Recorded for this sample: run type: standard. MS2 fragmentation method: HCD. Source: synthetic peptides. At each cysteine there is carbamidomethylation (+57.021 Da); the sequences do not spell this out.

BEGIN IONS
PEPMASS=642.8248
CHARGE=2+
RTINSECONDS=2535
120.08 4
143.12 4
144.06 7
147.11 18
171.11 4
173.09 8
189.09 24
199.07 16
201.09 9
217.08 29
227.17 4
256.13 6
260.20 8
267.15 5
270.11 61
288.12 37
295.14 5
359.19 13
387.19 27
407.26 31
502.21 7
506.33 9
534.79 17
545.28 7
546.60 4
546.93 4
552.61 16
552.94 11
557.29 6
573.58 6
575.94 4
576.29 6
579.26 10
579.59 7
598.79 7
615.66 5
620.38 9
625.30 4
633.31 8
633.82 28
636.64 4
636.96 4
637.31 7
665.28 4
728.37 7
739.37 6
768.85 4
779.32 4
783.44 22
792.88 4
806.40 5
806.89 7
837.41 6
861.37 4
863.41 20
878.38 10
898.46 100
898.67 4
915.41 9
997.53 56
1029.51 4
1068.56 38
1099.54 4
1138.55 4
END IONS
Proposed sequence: DTAVDYNVFLK - 0.99
Modified residues: none | Formula: C59H89N13O19 | Calculated mass: 1283.6398 Da | Share of listed intensity explained: 72% | Bond coverage: 9 of 10 | Neutral mass: 1283.635 Da
What each peak is: 147.11 = y(1), 260.20 = y(2), 407.26 = y(3), 506.33 = y(4), 620.38 = y(5), 783.44 = y(6), 898.46 = y(7), 997.53 = y(8), 1068.56 = y(9), 534.79 = y(9) 2+, 217.08 = b(2), 288.12 = b(3), 387.19 = b(4), 502.21 = b(5), 665.28 = b(6), 779.32 = b(7), 878.38 = b(8), 1138.55 = b(10), 199.07 = b(2)-H2O, 270.11 = b(3)-H2O, 861.37 = b(8)-NH3, 189.09 = a(2), 359.19 = a(4), 633.82 = p-H2O 2+, 143.12 = internal-AV-CO, 171.11 = internal-AV, 173.09 = internal-TA, 120.08 = imm. F